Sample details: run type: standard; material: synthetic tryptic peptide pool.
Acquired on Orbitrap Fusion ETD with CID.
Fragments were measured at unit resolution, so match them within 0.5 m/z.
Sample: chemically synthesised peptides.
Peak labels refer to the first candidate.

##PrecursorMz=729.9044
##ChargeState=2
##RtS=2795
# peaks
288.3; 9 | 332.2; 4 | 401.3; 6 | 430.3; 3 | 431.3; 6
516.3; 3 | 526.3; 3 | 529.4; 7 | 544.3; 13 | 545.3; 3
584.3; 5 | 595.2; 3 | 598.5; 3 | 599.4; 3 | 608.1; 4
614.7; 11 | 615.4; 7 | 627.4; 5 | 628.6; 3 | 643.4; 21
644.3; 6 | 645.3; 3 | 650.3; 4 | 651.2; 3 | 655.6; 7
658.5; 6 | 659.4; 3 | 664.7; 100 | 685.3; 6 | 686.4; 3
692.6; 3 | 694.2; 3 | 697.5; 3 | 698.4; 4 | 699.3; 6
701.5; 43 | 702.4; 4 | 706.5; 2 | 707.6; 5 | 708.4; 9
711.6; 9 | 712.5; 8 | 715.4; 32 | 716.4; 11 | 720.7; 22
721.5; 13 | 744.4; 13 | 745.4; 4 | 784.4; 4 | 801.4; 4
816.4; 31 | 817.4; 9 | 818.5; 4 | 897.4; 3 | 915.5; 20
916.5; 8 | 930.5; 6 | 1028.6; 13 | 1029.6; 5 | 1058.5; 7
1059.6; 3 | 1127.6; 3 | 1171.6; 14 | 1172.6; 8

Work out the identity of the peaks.
m/z 288.3: y2
m/z 332.2: b3
m/z 401.3: y3
m/z 431.3: b4
m/z 516.3: a5
m/z 526.3: b5-H2O
m/z 529.4: y4
m/z 544.3: b5
m/z 545.3: b5 isotope
m/z 643.4: b6
m/z 644.3: b6 isotope
m/z 658.5: y5
m/z 659.4: y5 isotope
m/z 664.7: y12 2+ or b12 2+
m/z 697.5: y6-H2O
m/z 698.4: y6-NH3
m/z 715.4: y6
m/z 716.4: y6 isotope
m/z 720.7: p-H2O 2+
m/z 744.4: b7
m/z 745.4: b7 isotope
m/z 801.4: b8
m/z 816.4: y7
m/z 817.4: y7 isotope
m/z 915.5: y8
m/z 916.5: y8 isotope
m/z 930.5: b9
m/z 1028.6: y9
m/z 1029.6: y9 isotope
m/z 1058.5: b10
m/z 1059.6: b10 isotope
m/z 1127.6: y10
m/z 1171.6: b11
m/z 1172.6: b11 isotope

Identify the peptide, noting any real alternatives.
MAEVLVTGEQLRL, very strong

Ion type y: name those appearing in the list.
y2, y3, y4, y5, y6, y7, y8, y9 and y10.

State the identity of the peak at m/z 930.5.
m/z 930.5 = b9; the first 9 residues (MAEVLVTGE), charge 1+.